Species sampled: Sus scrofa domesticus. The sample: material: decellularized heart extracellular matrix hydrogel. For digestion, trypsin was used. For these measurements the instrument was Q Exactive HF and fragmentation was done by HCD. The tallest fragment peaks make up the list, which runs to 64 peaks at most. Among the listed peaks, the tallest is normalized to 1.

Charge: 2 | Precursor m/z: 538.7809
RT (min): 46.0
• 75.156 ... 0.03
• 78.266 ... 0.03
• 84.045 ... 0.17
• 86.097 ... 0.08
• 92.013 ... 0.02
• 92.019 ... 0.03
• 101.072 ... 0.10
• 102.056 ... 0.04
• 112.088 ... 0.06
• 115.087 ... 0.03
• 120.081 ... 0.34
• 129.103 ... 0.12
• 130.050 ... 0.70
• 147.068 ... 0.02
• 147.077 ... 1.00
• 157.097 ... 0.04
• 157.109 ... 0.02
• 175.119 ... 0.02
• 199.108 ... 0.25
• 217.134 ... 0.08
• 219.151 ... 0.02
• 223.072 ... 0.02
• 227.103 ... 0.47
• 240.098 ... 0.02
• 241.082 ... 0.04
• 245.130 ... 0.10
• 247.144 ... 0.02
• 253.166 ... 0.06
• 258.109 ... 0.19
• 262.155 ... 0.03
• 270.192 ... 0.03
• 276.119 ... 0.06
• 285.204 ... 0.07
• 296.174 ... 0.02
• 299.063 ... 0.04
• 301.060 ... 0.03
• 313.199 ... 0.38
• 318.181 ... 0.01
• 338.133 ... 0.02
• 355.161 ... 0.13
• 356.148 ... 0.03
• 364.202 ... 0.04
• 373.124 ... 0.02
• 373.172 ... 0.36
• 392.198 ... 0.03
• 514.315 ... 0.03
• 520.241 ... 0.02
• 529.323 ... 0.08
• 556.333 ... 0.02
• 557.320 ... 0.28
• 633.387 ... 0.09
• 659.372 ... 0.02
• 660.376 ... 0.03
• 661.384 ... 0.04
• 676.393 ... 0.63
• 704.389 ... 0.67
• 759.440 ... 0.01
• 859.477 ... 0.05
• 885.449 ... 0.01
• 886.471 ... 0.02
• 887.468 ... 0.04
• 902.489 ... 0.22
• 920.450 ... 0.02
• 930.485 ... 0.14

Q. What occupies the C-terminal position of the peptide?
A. Glutamine (Q).

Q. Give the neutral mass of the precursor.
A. Subtract 1.00728 from the m/z and multiply the result by 2: 1075.547 Da.

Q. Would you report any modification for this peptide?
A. Yes - carbamylation on the N-terminus.

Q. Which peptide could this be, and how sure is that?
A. (carb)-IRPFFPEQ (0.85) / something unlisted (0.15)

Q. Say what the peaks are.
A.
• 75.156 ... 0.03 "unknown"
• 78.266 ... 0.03 "unknown"
• 84.045 ... 0.17 "imm E-H2O"
• 86.097 ... 0.08 "imm L/I"
• 92.013 ... 0.02 "unknown"
• 92.019 ... 0.03 "unknown"
• 101.072 ... 0.10 "imm Q"
• 102.056 ... 0.04 "imm E"
• 112.088 ... 0.06 "imm R-NH3"
• 115.087 ... 0.03 "unknown"
• 120.081 ... 0.34 "imm F"
• 129.103 ... 0.12 "a1"
• 130.050 ... 0.70 "y1-NH3"
• 147.068 ... 0.02 "unknown"
• 147.077 ... 1.00 "y1"
• 157.097 ... 0.04 "b1"
• 157.109 ... 0.02 "unknown"
• 175.119 ... 0.02 "unknown"
• 199.108 ... 0.25 "int. PE-CO"
• 217.134 ... 0.08 "int. PF-CO"
• 219.151 ... 0.02 "unknown"
• 223.072 ... 0.02 "unknown"
• 227.103 ... 0.47 "int. PE"
• 240.098 ... 0.02 "unknown"
• 241.082 ... 0.04 "unknown"
• 245.130 ... 0.10 "int. PF"
• 247.144 ... 0.02 "unknown"
• 253.166 ... 0.06 "unknown"
• 258.109 ... 0.19 "y2-H2O"
• 262.155 ... 0.03 "unknown"
• 270.192 ... 0.03 "unknown"
• 276.119 ... 0.06 "y2"
• 285.204 ... 0.07 "a2"
• 296.174 ... 0.02 "b2-NH3"
• 299.063 ... 0.04 "unknown"
• 301.060 ... 0.03 "unknown"
• 313.199 ... 0.38 "b2"
• 318.181 ... 0.01 "unknown"
• 338.133 ... 0.02 "unknown"
• 355.161 ... 0.13 "y3-H2O"
• 356.148 ... 0.03 "y3-NH3"
• 364.202 ... 0.04 "unknown"
• 373.124 ... 0.02 "unknown"
• 373.172 ... 0.36 "y3"
• 392.198 ... 0.03 "int. PFF"
• 514.315 ... 0.03 "unknown"
• 520.241 ... 0.02 "y4"
• 529.323 ... 0.08 "a4"
• 556.333 ... 0.02 "unknown"
• 557.320 ... 0.28 "b4"
• 633.387 ... 0.09 "unknown"
• 659.372 ... 0.02 "unknown"
• 660.376 ... 0.03 "unknown"
• 661.384 ... 0.04 "unknown"
• 676.393 ... 0.63 "a5"
• 704.389 ... 0.67 "b5"
• 759.440 ... 0.01 "unknown"
• 859.477 ... 0.05 "unknown"
• 885.449 ... 0.01 "unknown"
• 886.471 ... 0.02 "unknown"
• 887.468 ... 0.04 "unknown"
• 902.489 ... 0.22 "a7"
• 920.450 ... 0.02 "unknown"
• 930.485 ... 0.14 "b7"

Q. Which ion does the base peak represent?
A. The peak at m/z 147.077 belongs to y1, i.e. the last residue (Q), charge 1+.